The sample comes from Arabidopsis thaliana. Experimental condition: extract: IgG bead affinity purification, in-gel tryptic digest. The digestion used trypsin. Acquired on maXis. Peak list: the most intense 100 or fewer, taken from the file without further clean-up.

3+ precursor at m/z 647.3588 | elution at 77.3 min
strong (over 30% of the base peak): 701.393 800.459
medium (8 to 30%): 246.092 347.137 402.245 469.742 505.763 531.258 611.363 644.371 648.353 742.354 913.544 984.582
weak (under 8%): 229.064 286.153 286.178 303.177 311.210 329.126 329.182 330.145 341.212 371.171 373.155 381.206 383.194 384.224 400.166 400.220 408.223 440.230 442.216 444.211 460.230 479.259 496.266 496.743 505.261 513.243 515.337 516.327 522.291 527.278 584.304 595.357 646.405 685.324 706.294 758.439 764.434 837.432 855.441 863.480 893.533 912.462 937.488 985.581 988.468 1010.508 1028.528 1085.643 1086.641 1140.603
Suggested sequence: MNTIAPNLTALVGELVGAR (99%)
Calculated monoisotopic mass: 1939.0561 Da
Intensity explained: 62%
Backbone bonds with an ion: 12 of 18
Precursor neutral mass: 1939.055 Da
Residues the ladder does not order: M1-N2, I4-A5, P6-N7, E14-L15, G17-R19
Assignments:
mz,ion
303.177,y3
402.245,y4
644.371,y6
701.393,y7
800.459,y8
913.544,y9
984.582,y10
246.092,b2
347.137,b3
531.258,b5
742.354,b7
855.441,b8
1140.603,b11
286.153,y3-NH3
229.064,b2-NH3
329.126,b3-H2O
442.216,b4-H2O
513.243,b5-H2O
837.432,b8-H2O
286.178,int TIA
329.182,int NTI
400.220,int NTIA
985.581,y10 13C